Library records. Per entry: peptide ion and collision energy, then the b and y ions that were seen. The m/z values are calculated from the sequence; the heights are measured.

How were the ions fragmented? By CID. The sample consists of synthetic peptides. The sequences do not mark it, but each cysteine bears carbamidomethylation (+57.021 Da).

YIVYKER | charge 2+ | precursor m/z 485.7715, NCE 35
175.119/8 = y1
277.155/32 = b2
298.164/2 = y4^2
304.162/5 = y2
334.194/1 = b5^2
347.698/39 = y5^2
376.223/7 = b3
398.716/1 = b6^2
404.240/12 = y6^2
432.257/16 = y3
539.286/1 = b4
595.320/49 = y4
667.381/1 = b5
694.388/100 = y5
796.424/9 = b6
807.472/2 = y6

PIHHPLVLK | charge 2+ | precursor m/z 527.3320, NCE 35
211.144/3 = b2
243.135/1 = b4^2
260.197/6 = y2
285.205/1 = y5^2
291.661/8 = b5^2
348.203/13 = b3
353.734/3 = y6^2
359.265/4 = y3
397.737/5 = b7^2
422.264/100 = y7^2
454.279/8 = b8^2
472.349/5 = y4
478.806/13 = y8^2
485.262/19 = b4
569.402/29 = y5
582.315/1 = b5
695.399/5 = b6
706.461/40 = y6
794.467/15 = b7
843.520/23 = y7
907.551/20 = b8
956.604/10 = y8

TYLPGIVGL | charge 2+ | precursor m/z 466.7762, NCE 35
132.102/3 = y1
189.123/29 = y2
265.118/17 = b2
288.192/69 = y3
378.202/55 = b3
401.276/73 = y4
458.297/83 = y5
532.277/2 = b5
555.350/84 = y6
645.361/100 = b6
668.434/4 = y7
744.429/60 = b7
801.451/34 = b8
831.497/1 = y8

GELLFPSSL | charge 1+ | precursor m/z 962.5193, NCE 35
300.155/4 = b3
306.166/1 = y3
403.219/100 = y4
413.239/4 = b4
550.287/44 = y5
560.308/49 = b5
657.361/5 = b6
663.371/8 = y6
744.393/9 = b7
776.455/8 = y7
831.425/39 = b8

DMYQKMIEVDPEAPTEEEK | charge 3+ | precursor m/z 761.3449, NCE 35
247.075/2 = b2
276.155/3 = y2
318.148/1 = y5^2
366.674/3 = y6^2
399.170/1 = b6^2
402.193/2 = y7^2
405.198/2 = y3
410.138/2 = b3
455.712/1 = b7^2
515.240/100 = y9^2
520.233/14 = b8^2
534.241/1 = y4
538.197/4 = b4
569.767/13 = b9^2
572.754/14 = y10^2
622.288/7 = y11^2
627.281/28 = b10^2
635.288/2 = y5
666.292/2 = b5
675.807/5 = b11^2
686.809/13 = y12^2
732.341/46 = y6
740.328/13 = b12^2
743.351/8 = y13^2
775.847/9 = b13^2
797.332/5 = b6
803.378/21 = y7
808.872/1 = y14^2
824.373/1 = b14^2
872.919/4 = y15^2
910.416/21 = b7
932.421/9 = y8
936.948/3 = y16^2
939.418/3 = b16^2
1018.480/17 = y17^2
1029.474/71 = y9
1039.459/20 = b8
1068.461/4 = b18^2
1084.000/1 = y18^2
1138.527/17 = b9
1144.500/26 = y10
1243.569/3 = y11
1253.554/44 = b10
1350.607/1 = b11
1372.611/1 = y12
1479.649/1 = b12
1485.696/1 = y13
1550.687/1 = b13

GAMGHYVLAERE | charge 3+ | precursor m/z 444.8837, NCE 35
129.066/1 = b2
148.060/1 = y1
217.106/1 = y3^2
252.624/6 = y4^2
260.106/1 = b3
304.162/2 = y2
309.166/16 = y5^2
317.128/1 = b4
358.663/19 = b7^2
358.701/19 = y6^2
415.205/37 = b8^2
433.204/13 = y3
450.723/7 = b9^2
454.187/1 = b5
504.241/32 = y4
508.762/1 = y8^2
515.245/1 = b10^2
537.272/31 = y9^2
593.295/4 = b11^2
602.793/100 = y10^2
617.250/18 = b6
617.325/18 = y5
638.311/1 = y11^2
716.318/11 = b7
716.394/11 = y6
829.403/3 = b8
879.457/1 = y7
900.440/1 = b9
1016.516/1 = y8
1073.537/1 = y9

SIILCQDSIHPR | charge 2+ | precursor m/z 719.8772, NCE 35
201.123/1 = b2
272.172/62 = y2
314.207/22 = b3
409.231/59 = y3
427.292/8 = b4
506.735/25 = y8^2
522.315/10 = y4
563.277/53 = y9^2
584.295/2 = b10^2
587.322/7 = b5
609.347/44 = y5
619.819/89 = y10^2
676.361/23 = y11^2
715.381/1 = b6
724.374/4 = y6
830.408/16 = b7
852.432/44 = y7
917.440/7 = b8
1012.463/96 = y8
1030.524/7 = b9
1125.547/46 = y9
1167.583/100 = b10
1238.631/13 = y10
1264.635/6 = b11

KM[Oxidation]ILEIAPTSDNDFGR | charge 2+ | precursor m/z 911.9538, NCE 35
276.138/4 = b2
379.209/16 = y3
389.222/1 = b3
456.196/1 = y8^2
494.236/3 = y4
502.306/3 = b4
504.723/4 = y9^2
507.289/1 = b9^2
540.241/4 = y10^2
596.783/3 = y11^2
608.279/14 = y5
608.318/14 = b11^2
631.348/9 = b5
661.305/1 = y12^2
665.340/6 = b12^2
717.847/10 = y13^2
722.853/6 = b13^2
723.306/9 = y6
744.432/22 = b6
774.389/4 = y14^2
796.387/4 = b14^2
815.470/62 = b7
824.898/8 = b15^2
912.522/1 = b8
1008.438/100 = y9
1013.570/2 = b9
1079.475/52 = y10
1100.602/4 = b10
1192.559/23 = y11
1215.629/10 = b11
1321.602/18 = y12
1329.672/1 = b12
1434.686/10 = y13
1444.699/6 = b13
1547.770/9 = y14
1591.767/1 = b14
1648.789/2 = b15
1694.805/1 = y15

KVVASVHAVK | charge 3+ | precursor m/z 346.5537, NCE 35
123.594/1 = y2^2
147.113/4 = y1
159.113/1 = y3^2
227.642/20 = y4^2
228.171/20 = b2
243.158/1 = b5^2
246.181/1 = y2
277.176/2 = y5^2
317.218/8 = y3
320.692/2 = y6^2
327.239/1 = b3
356.211/6 = y7^2
361.221/4 = b7^2
396.740/12 = b8^2
398.276/3 = b4
405.745/100 = y8^2
446.274/6 = b9^2
454.277/9 = y4
455.279/38 = y9^2
485.308/3 = b5
553.346/2 = y5
584.377/2 = b6
640.378/4 = y6
711.415/8 = y7
721.436/1 = b7
792.473/1 = b8
810.483/1 = y8

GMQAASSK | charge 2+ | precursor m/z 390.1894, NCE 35
147.113/56 = y1
189.069/22 = b2
232.129/4 = y5^2
234.145/12 = y2
296.158/33 = y6^2
317.128/34 = b3
321.177/15 = y3
392.214/1 = y4
459.202/11 = b5
463.251/53 = y5
546.234/100 = b6
591.310/87 = y6
633.266/21 = b7

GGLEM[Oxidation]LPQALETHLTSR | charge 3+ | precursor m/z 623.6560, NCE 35
182.103/1 = y3^2
228.134/6 = b3
262.151/2 = y2
307.174/1 = y5^2
357.177/11 = b4
363.199/4 = y3
422.220/6 = y7^2
476.283/7 = y4
478.762/7 = y8^2
504.212/10 = b5
514.280/9 = y9^2
578.309/3 = y10^2
613.342/6 = y5
617.296/22 = b6
683.378/64 = y12^2
697.343/1 = b13^2
714.349/9 = b7
714.389/9 = y6
753.885/2 = b14^2
756.896/100 = y13^2
804.409/1 = b15^2
821.417/53 = y14^2
842.408/2 = b8
843.432/10 = y7
847.925/1 = b16^2
877.959/2 = y15^2
906.470/1 = y16^2
913.445/1 = b9
956.516/6 = y8
1026.529/2 = b10
1027.553/13 = y9
1155.571/1 = b11
1155.612/1 = y10
1252.664/1 = y11
1256.619/1 = b12
1365.749/1 = y12

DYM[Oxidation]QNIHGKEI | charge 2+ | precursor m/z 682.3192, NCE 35
261.145/3 = y2
279.098/4 = b2
292.164/1 = y5^2
389.239/5 = y3
426.133/5 = b3
446.261/34 = y4
459.692/1 = b7^2
469.756/2 = y8^2
488.203/1 = b8^2
543.274/16 = y9^2
552.251/8 = b9^2
554.192/4 = b4
583.320/42 = y5
616.772/100 = b10^2
624.806/56 = y10^2
668.234/8 = b5
696.404/7 = y6
781.319/20 = b6
810.447/12 = y7
918.377/47 = b7
938.505/9 = y8
975.399/8 = b8
1085.541/5 = y9
1103.494/15 = b9
1232.536/1 = b10
1248.604/1 = y10

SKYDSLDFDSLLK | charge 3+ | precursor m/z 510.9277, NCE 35
147.113/2 = y1
187.144/2 = y3^2
190.102/1 = b3^2
216.134/15 = b2
260.197/7 = y2
288.174/3 = y5^2
291.132/8 = b5^2
347.674/47 = b6^2
361.708/55 = y6^2
373.281/4 = y3
379.198/2 = b3
405.187/95 = b7^2
419.221/58 = y7^2
460.313/20 = y4
475.763/16 = y8^2
478.722/35 = b8^2
494.225/17 = b4
519.279/1 = y9^2
536.235/9 = b9^2
575.340/55 = y5
579.751/3 = b10^2
581.257/29 = b5
636.293/15 = b11^2
658.324/16 = y11^2
692.835/15 = b12^2
694.341/43 = b6
722.372/70 = y12^2
722.408/70 = y6
809.368/27 = b7
837.435/100 = y7
950.519/2 = y8
956.436/1 = b8
1037.551/1 = y9
1071.463/1 = b9
1152.578/1 = y10
1158.495/1 = b10
1271.579/1 = b11

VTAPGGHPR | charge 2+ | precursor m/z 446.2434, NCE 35
175.119/32 = y1
201.123/7 = b2
262.140/4 = y5^2
272.160/26 = b3
272.172/26 = y2
346.185/5 = y7^2
359.188/11 = b8^2
369.213/13 = b4
409.231/14 = y3
426.235/100 = b5
466.252/9 = y4
483.256/13 = b6
523.274/8 = y5
620.315/34 = b7
620.326/34 = y6
691.363/2 = y7
717.368/6 = b8
792.411/1 = y8